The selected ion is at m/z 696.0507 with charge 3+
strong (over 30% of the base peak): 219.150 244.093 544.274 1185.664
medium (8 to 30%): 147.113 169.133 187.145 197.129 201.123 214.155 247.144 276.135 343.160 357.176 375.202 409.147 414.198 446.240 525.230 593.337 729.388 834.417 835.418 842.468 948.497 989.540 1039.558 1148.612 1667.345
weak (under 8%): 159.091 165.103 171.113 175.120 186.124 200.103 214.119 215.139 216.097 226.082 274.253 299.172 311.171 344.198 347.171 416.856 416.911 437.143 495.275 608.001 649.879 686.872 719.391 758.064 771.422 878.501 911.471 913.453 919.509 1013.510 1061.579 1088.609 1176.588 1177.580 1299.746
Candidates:
- VFQAVNELPVFLK[Carbamidomethyl]GGPADK	0.75
- other	0.25
Observed mass: 2085.130 Da
Peaks accounted for:
147.113,y1
544.274,y6
729.388,y7
842.468,y8
989.540,y9
495.275,y9^2+
1088.609,y10
1185.664,y11
593.337,y11^2+
649.879,y12^2+
771.422,y14^2+
247.144,b2
375.202,b3
446.240,b4
219.150,a2
169.133,int. PV-CO
171.113,int. AV
186.124,int. VN-CO
197.129,int. PV
200.103,int. QA
214.119,int. VN
216.097,int. NE-CO
226.082,int. NE-H2O
244.093,int. NE
276.135,int. FQ
299.172,int. QAV
343.160,int. VNE
344.198,int. PVF
347.171,int. FQA
357.176,int. NEL
414.198,int. AVNE

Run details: Taxonomy: Drosophila melanogaster. Digestion protease: trypsin. Recorded with HCD fragmentation (instrument: Q Exactive HF).